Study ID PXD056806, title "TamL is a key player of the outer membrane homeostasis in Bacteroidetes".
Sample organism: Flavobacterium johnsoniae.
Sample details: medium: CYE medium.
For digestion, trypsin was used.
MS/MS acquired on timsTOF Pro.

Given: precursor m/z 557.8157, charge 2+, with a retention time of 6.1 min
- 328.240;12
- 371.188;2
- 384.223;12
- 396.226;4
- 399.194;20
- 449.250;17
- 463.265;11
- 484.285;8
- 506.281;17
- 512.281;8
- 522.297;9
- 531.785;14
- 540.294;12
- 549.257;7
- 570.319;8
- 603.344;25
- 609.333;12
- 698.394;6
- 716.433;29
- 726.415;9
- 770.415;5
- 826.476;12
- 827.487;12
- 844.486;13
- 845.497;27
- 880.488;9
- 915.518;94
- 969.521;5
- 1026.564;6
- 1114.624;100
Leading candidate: AQAQLAADKAK
Probability: 99%
PTMs: none | Molecular formula: C47H83N15O16 | Intensity explained: 69% | Cleavages seen: 6 of 10 | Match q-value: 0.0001 | Source protein: Protein involved in gliding motility SprD (SAMN05444388_108159, A0A1M5RII7) | Location: 423-433 | Order not shown by the fragments: A6-K9, A10-K11
Explained peaks:
- 328.240;12 = ?
- 371.188;2 = ?
- 384.223;12 = internal AQLA
- 396.226;4 = ?
- 399.194;20 = b4
- 449.250;17 = b9 2+
- 463.265;11 = ?
- 484.285;8 = a5
- 506.281;17 = ?
- 512.281;8 = b5
- 522.297;9 = y10 2+
- 531.785;14 = ?
- 540.294;12 = ?
- 549.257;7 = ?
- 570.319;8 = ?
- 603.344;25 = y6
- 609.333;12 = ?
- 698.394;6 = ?
- 716.433;29 = y7
- 726.415;9 = ?
- 770.415;5 = ?
- 826.476;12 = y8-H2O
- 827.487;12 = y8-H2O isotope
- 844.486;13 = y8
- 845.497;27 = ?
- 880.488;9 = ?
- 915.518;94 = y9
- 969.521;5 = ?
- 1026.564;6 = y10-NH3
- 1114.624;100 = prec